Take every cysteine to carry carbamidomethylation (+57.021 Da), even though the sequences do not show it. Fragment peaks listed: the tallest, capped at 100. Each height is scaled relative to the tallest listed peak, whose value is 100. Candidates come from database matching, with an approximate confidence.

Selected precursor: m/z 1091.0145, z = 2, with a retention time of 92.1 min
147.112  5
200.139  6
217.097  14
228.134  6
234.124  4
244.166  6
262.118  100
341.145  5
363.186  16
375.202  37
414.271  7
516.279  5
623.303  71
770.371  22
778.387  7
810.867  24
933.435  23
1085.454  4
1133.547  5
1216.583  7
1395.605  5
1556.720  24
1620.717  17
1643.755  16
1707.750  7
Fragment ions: 147.112 = y1+; 363.186 = y3+; 623.303 = y5+; 770.371 = y6+; 933.435 = y7+; 1133.547 = y9+; 1395.605 = y11+; 1620.717 = y14+; 810.867 = y14++; 1707.750 = y15+; 262.118 = b2+; 375.202 = b3+; 1216.583 = y10-CH4SO+; 1556.720 = y14-CH4SO+; 1643.755 = y15-CH4SO+; 234.124 = a2+; 200.139 = internal-NI-CO; 228.134 = internal-NI; 341.145 = internal-PGAD
Proposed sequence: FNIVSPGADM(+15.99)SIYFPYSEK
Confidence: secure, 99%
Modified residues: oxidation on M10
Formula: C101H145N21O31S
Calculated monoisotopic mass: 2180.0136 Da
Explained intensity: 90%
Backbone bonds with an ion: 11 of 18
Protein: Sucrose synthase (KK1_027196, A0A151S836)
Measured neutral mass: 2180.014 Da

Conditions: organism=Cajanus cajan. Sample conditions: material: leaf. Proteins were subjected to digestion with trypsin. What were the spectra measured on? Q Exactive HF.